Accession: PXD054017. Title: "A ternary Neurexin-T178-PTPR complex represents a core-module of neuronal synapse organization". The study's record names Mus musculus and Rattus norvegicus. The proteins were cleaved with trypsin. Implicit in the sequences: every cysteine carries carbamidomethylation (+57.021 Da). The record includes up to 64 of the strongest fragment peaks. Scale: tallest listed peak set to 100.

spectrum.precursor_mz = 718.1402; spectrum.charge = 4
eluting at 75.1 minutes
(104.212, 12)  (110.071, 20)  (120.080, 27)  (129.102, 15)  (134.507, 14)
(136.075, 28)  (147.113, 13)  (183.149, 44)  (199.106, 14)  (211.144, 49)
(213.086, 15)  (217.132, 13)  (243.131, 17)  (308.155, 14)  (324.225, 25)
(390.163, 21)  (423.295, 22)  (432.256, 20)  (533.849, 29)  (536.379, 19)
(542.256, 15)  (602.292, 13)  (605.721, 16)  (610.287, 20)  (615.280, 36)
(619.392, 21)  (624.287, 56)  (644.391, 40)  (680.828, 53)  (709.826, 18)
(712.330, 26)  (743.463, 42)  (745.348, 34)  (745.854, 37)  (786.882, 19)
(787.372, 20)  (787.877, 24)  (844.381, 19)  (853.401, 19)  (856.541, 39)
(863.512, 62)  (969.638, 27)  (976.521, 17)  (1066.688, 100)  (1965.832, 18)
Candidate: KAVM[Oxidation]DHISDSFLETNVPLLVLIEAAK (0.90)
PTMs: oxidation on M4; Calculated mass: 2868.5307 Da; Share of listed intensity explained: 68%; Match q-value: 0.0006; Order not shown by the fragments: K1-F11, T14-V16, L21-A25
Fragment matches:
1066.688  y10
624.287  b11++
680.828  b12++
211.144  int(PL)
183.149  int(PL-CO)
743.463  y7
644.391  y6
856.541  y8
745.854  b13++ isotope
615.280  b11-H2O++
745.348  b13++
533.849  y10++
969.638  y9
120.080  immonium F
324.225  int(PLL)
787.877  b14-NH3++ isotope
423.295  int(VPLL)
110.071  immonium H
787.372  b14-NH3++
786.882  b14-H2O++
844.381  b15-NH3++
536.379  int(PLLVL)
243.131  int(LE)
129.102  y1-H2O
147.113  y1